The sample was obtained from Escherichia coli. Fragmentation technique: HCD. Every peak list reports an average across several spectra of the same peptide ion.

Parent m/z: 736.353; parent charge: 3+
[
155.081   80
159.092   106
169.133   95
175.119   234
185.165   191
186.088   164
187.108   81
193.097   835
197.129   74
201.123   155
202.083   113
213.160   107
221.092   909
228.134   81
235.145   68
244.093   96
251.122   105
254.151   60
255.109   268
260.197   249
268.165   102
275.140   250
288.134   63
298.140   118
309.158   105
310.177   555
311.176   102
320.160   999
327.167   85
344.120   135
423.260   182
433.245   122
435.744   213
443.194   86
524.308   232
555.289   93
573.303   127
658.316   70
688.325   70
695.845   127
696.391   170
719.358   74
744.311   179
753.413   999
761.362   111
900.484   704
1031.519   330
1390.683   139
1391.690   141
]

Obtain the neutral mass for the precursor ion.
Multiplying (m/z − 1.00728) by 3 gives a neutral mass of 2206.037 Da.

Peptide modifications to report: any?
Modifications to report: none.

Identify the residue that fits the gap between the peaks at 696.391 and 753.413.
Peak-to-peak difference 57.022; matches glycine (G), residue mass 57.021.

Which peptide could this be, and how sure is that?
{"GYVINSAGGNDQMFGTATIYK": 0.99}

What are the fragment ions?
185.165 internal VI-CO
186.088 internal AGG
193.097 a2
202.083 internal NS
213.160 internal VI
221.092 b2
228.134 internal IN
244.093 internal DQ
310.177 y2
311.176 y2 isotope
320.160 b3
344.120 internal GGND
423.260 y3
433.245 b4
524.308 y4
688.325 b7-NH3
696.391 y6
753.413 y7
900.484 y8
1031.519 y9

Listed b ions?
b2, b3 and b4.